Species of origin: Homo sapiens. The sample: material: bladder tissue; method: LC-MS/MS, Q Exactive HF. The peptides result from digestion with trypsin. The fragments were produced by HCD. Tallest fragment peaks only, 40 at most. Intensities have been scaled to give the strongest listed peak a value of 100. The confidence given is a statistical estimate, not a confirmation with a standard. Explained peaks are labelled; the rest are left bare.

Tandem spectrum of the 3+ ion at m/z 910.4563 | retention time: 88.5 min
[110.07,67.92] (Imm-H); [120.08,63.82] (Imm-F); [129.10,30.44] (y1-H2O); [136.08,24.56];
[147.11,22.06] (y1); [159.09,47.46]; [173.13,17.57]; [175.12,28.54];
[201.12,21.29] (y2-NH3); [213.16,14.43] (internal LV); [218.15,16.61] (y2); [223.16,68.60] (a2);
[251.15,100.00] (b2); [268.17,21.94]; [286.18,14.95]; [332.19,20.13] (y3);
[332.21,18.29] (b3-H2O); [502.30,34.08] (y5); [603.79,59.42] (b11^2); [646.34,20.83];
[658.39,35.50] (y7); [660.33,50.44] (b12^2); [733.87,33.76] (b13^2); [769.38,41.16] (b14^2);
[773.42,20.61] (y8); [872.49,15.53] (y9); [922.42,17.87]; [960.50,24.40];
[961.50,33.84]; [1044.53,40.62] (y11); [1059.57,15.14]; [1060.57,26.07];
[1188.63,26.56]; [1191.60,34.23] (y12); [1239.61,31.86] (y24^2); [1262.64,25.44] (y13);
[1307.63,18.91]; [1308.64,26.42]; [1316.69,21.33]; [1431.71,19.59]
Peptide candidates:
1) HLVGGERDPMNLFAFGDVDGVGINAK with an M+1 precursor (prob. 0.90)
Mods: none; Theoretical neutral mass: 2727.3439 Da; Explained intensity: 68%; Bonds covered: 13 of 25; Protein: NHL repeat-containing protein 2 (NHLRC2, Q8NBF2); Protein positions: 448-473; Protein's organism: Homo sapiens; Measured neutral mass: 2728.347 Da (M+1 peak); Order not shown by the fragments: H1-L2, V3-N11, G16-D17, G20-V21, G22-I23